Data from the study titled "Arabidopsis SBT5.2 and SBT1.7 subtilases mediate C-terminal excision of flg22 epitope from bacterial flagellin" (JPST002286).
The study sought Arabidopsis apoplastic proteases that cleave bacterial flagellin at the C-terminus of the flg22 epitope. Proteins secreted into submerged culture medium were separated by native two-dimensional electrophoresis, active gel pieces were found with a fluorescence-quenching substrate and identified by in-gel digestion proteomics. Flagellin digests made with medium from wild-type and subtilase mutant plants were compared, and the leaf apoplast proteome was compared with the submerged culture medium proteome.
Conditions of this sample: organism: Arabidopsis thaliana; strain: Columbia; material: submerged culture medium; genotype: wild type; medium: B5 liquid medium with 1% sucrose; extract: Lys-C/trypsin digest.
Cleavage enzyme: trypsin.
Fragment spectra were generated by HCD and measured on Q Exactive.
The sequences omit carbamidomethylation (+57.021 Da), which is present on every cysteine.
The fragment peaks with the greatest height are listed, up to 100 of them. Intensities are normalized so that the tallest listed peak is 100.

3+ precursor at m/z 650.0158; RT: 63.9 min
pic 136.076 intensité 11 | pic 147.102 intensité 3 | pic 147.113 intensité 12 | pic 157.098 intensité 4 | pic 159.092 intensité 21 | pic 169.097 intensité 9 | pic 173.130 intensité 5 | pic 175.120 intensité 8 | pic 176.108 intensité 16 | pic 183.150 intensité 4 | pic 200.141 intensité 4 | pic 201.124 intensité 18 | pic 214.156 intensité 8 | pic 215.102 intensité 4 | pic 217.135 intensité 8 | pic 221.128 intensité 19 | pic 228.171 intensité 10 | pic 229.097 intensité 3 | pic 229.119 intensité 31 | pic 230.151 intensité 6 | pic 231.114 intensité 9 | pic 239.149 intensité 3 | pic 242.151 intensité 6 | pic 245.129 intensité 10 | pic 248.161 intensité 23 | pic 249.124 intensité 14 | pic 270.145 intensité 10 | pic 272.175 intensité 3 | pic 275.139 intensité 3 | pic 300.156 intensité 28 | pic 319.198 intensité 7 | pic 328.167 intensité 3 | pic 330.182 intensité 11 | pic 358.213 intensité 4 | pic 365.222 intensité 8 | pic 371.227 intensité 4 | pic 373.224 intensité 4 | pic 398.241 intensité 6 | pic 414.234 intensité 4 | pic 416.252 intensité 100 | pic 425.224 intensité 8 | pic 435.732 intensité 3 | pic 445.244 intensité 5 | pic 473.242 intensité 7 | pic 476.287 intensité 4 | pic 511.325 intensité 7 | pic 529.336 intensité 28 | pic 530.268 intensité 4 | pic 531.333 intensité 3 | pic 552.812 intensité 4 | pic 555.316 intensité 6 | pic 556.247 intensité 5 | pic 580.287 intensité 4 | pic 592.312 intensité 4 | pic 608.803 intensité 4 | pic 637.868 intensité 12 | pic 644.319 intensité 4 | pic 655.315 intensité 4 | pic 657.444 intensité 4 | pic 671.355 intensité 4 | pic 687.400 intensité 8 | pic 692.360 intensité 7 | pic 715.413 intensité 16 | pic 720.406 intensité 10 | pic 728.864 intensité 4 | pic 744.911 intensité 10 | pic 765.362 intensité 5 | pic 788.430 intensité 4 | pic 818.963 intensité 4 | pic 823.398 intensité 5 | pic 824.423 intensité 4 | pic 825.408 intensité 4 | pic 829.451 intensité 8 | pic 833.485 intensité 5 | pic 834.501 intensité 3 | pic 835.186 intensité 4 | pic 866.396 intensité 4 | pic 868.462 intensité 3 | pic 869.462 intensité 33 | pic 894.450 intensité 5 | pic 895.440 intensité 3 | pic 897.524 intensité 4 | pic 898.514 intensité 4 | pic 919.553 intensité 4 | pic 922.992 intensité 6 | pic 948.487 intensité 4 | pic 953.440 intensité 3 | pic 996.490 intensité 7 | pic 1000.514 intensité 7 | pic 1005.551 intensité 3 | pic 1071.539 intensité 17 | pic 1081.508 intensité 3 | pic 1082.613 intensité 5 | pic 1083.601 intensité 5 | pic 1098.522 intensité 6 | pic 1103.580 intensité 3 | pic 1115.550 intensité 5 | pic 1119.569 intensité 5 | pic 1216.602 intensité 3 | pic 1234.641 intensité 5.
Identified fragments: y1 +K 147.11, y2 +T 248.16, y3 +A 319.20, y4 +P 416.25, y5 +L 529.34, y6 +W 715.41, y6++ 358.21, y7 +N 829.45, y9 +GN 1000.51, y10 +D 1115.55, b2 +FT 249.12, b4 +VK 476.29, b6 +PF 720.41, b7 +I 833.49, b9 +DG 1005.55, b10 +N 1119.57, y2-H2O 230.15, y4-H2O 398.24, y5-H2O 511.33, y10-NH3 1098.52, b2-H2O 231.11, b3-H2O 330.18, b11-NH3 1216.60, b11-NH3++ 608.80, a2 221.13, PA internal 169.10, TV-CO internal 173.13, TV internal 201.12, PF-CO internal 217.14, VK internal 228.17, ID internal 229.12, PF internal 245.13, PAT internal 270.15, KPF internal 373.22, PFID internal 473.24, imm(W) 159.09
Leading candidate: FTVKPFIDGNNWLPATK [confident]
Theoretical neutral mass: 1947.0254 Da | Backbone bonds with an ion: 13 of 16 | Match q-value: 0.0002 | Protein: Probable pectinesterase/pectinesterase inhibitor 46 (PME46, Q9FF78) | Position in protein: 541-557